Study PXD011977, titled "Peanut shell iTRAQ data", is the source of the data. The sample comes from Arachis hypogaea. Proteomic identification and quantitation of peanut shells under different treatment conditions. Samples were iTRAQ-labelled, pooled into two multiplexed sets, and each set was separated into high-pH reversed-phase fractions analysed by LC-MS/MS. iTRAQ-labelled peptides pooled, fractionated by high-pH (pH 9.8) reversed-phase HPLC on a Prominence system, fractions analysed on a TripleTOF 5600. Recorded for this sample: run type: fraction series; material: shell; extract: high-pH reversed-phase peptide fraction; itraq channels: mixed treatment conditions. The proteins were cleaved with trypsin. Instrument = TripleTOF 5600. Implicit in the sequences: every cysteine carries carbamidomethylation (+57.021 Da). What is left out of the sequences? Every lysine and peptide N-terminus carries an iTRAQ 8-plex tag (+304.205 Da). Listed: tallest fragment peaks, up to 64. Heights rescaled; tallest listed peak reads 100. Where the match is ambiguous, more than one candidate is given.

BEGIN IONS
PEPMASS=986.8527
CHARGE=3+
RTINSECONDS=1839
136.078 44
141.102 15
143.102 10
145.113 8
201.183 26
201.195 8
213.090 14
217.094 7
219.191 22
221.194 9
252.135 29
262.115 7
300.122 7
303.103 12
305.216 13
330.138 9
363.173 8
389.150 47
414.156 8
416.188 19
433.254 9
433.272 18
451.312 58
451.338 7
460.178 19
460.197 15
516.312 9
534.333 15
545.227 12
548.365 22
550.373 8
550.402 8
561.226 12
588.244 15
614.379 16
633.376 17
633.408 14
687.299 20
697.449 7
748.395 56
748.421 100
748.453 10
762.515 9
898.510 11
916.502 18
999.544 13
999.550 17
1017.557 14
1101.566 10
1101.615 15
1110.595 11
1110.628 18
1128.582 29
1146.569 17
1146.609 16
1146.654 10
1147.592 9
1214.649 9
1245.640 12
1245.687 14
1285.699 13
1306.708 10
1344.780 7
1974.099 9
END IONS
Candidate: QTVDPATEVVFNENPDSNFVK, confident, 99%
Modifications: only the fixed ones; Mass error: +4.4 ppm; Intensity explained: 34%; Backbone bonds with an ion: 11 of 20; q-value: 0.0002; Neutral mass: 2957.536 Da; Residues whose order the peaks leave open: T2-V3, P5-A6, V10-N14, P15-N18
Marked peaks:
mz,ion
451.312,y1
550.373,y2
697.449,y3
1110.595,y7
433.272,b1
633.376,b3
748.421,b4
916.502,b6
1017.557,b7
1146.609,b8
1245.640,b9
516.312,b2-H2O
898.510,b6-H2O
999.544,b7-H2O
1128.582,b8-H2O
414.156,int. NPDS
561.226,int. PDSNF